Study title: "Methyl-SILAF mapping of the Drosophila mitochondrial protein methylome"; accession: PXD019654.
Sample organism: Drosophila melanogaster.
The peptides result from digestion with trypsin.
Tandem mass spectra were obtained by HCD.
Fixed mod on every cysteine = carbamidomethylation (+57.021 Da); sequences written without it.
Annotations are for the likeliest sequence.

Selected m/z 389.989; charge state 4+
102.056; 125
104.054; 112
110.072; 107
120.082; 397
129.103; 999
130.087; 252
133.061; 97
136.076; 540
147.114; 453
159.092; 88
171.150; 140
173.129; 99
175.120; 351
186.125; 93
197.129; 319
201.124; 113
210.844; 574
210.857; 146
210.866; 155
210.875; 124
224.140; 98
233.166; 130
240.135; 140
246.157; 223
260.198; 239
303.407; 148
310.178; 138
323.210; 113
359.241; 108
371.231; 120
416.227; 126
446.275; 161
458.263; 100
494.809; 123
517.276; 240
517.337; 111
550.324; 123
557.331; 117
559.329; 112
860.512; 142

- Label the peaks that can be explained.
  147.114 = y1 +K, 260.198 = y2 +L, 517.337 = y4 +KE, 860.512 = y7 +ETI, 494.809 = y8²⁺ +K, 559.329 = y9²⁺ +E, 129.103 = y1-H2O, 130.087 = y1-NH3, 371.231 = y3-H2O, 550.324 = y9-H2O²⁺, 224.140 = b2-H2O, 323.210 = b3-H2O, 102.056 = immonium E

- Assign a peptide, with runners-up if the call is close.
  QLVVEKETIKELK
Posterior probability: 99%

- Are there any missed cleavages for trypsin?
  2, located after K6 and K10.

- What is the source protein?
  Mitochondrial proton/calcium exchanger protein (Letm1, P91927), residues 577 to 589.

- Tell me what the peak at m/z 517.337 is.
  The ion y4 gives the peak at m/z 517.337; it corresponds to the last 4 residues (KELK), charge 1+.

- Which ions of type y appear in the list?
  y1, y2, y4, y7, y8 and y9.